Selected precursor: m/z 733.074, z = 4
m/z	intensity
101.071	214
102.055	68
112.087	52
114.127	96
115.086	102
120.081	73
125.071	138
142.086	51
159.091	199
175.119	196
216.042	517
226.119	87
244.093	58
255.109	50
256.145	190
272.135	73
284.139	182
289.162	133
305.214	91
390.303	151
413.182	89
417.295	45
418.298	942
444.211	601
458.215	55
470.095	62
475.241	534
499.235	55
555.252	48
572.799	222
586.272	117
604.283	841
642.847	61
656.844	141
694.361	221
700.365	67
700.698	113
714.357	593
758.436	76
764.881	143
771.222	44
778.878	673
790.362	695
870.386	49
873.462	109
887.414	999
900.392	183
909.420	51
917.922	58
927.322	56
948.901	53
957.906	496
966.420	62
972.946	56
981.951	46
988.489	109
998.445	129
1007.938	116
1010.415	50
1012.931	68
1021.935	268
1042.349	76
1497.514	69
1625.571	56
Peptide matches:
* [TMTpro]-LPQDDDRPADEY[Phospho]DQPWEWNR (confidence 0.99)
Molecular formula: C119[13C]7H179N32[15N]2O45P; Monoisotopic mass: 2928.2677 Da; Matched intensity: 84%; Bond coverage: 16 of 19; From protein: SH2 domain-containing adapter protein B (SHB, Q15464); Protein positions: 325-344; Measured neutral mass: 2928.267 Da; Residues the ladder does not order: P2-D4, P8-A9
Interpreted peaks:
101.071	214	Imm-Q
102.055	68	Imm-E
112.087	52	Imm-R-NH3
114.127	96	unknown
115.086	102	unknown
120.081	73	unknown
125.071	138	unknown
142.086	51	unknown
159.091	199	Imm-W
175.119	196	y_1
216.042	517	Imm-Y(ph)
226.119	87	internal PQ
244.093	58	internal QD
255.109	50	unknown
256.145	190	internal PW-CO
272.135	73	y_2-NH3
284.139	182	internal PW
289.162	133	y_2
305.214	91	whole tag
390.303	151	a_1
413.182	89	internal PWE
417.295	45	unknown
418.298	942	b_1
444.211	601	y_6++
458.215	55	y_3-NH3
470.095	62	unknown
475.241	534	y_3
499.235	55	y_7-H2O++
555.252	48	unknown
572.799	222	b_7++
586.272	117	y_4-H2O
604.283	841	y_4
642.847	61	unknown
656.844	141	b_9++
694.361	221	unknown
700.365	67	unknown
700.698	113	unknown
714.357	593	b_10++
758.436	76	b_4
764.881	143	unknown
771.222	44	internal PADEY[Phospho]D
778.878	673	b_11++
790.362	695	y_5
870.386	49	y_6-NH3
873.462	109	b_5
887.414	999	y_6
900.392	183	b_12++
909.420	51	unknown
917.922	58	unknown
927.322	56	unknown
948.901	53	b_13-H2O++
957.906	496	b_13++
966.420	62	unknown
972.946	56	unknown
981.951	46	unknown
988.489	109	b_6
998.445	129	y_7-NH3
1007.938	116	unknown
1010.415	50	unknown
1012.931	68	b_14-H2O++
1021.935	268	b_14++
1042.349	76	unknown
1497.514	69	unknown
1625.571	56	unknown

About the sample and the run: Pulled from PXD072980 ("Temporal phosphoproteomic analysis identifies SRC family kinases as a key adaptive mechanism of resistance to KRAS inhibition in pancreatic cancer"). The sample was taken from Homo sapiens. The proteins underwent trypsin digestion. MS/MS on Orbitrap Exploris 480, fragmentation by HCD.